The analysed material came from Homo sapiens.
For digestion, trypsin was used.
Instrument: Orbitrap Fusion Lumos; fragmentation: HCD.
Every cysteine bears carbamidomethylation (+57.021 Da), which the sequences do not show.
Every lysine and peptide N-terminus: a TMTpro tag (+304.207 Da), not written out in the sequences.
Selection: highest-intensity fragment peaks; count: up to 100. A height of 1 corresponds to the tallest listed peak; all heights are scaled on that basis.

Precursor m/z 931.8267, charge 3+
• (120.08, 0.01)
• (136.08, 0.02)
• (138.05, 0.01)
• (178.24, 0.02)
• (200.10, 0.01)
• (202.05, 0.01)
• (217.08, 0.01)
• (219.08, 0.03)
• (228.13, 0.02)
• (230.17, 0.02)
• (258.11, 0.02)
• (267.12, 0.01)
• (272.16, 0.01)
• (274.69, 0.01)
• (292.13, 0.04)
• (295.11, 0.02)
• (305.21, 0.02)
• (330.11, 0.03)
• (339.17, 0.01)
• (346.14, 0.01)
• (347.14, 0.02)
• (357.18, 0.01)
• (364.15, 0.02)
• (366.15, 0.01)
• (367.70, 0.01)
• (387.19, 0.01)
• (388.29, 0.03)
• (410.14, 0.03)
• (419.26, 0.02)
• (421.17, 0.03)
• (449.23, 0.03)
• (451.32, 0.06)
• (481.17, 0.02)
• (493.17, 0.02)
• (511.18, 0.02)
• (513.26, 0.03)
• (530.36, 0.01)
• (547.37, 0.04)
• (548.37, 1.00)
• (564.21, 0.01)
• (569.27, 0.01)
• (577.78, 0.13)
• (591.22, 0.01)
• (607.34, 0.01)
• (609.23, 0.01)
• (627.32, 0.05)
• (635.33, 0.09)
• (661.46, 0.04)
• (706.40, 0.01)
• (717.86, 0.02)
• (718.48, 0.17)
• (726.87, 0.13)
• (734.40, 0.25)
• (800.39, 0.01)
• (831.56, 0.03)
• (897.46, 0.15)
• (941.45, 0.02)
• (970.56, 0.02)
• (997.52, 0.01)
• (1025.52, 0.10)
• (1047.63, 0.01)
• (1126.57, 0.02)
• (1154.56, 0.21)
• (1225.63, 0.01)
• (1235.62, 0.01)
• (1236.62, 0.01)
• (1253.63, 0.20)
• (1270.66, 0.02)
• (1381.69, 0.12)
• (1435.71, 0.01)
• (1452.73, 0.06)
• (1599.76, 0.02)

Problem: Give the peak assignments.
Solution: 120.08 is Imm-F; 136.08 is Imm-Y; 200.10 is internal QA; 217.08 is internal SE; 219.08 is internal AM[+15.9949]; 228.13 is internal VQ; 258.11 is internal QE; 267.12 is internal M[+15.9949]F-CO; 272.16 is internal TLG; 274.69 is y2++; 292.13 is internal YQ; 295.11 is internal M[+15.9949]F; 305.21 is cleaved tag; 339.17 is internal QEV-H2O; 346.14 is internal FDT-H2O; 347.14 is internal QAM[+15.9949]; 357.18 is internal QEV; 364.15 is internal FDT; 366.15 is internal AM[+15.9949]F; 387.19 is internal DTLG; 410.14 is internal M[+15.9949]FD; 419.26 is b1; 421.17 is internal YQE; 451.32 is y1; 481.17 is internal AM[+15.9949]FD; 511.18 is internal M[+15.9949]FDT; 530.36 is y2-H2O; 548.37 is y2; 607.34 is a3; 635.33 is b3; 661.46 is y3; 706.40 is a4; 718.48 is y4; 734.40 is b4; 831.56 is y5; 897.46 is b5; 997.52 is a6; 1025.52 is b6; 1047.63 is y7; 1126.57 is a7; 1154.56 is b7; 1225.63 is a8; 1235.62 is b8-H2O; 1236.62 is b8-H2O isotope; 1253.63 is b8; 1381.69 is b9; 1435.71 is b10-NH3; 1452.73 is b10; 1599.76 is b11

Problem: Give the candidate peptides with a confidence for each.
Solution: NSEVYQEVQAM[+15.9949]FDTLGIPK, confident

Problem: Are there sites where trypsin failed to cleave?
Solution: Zero.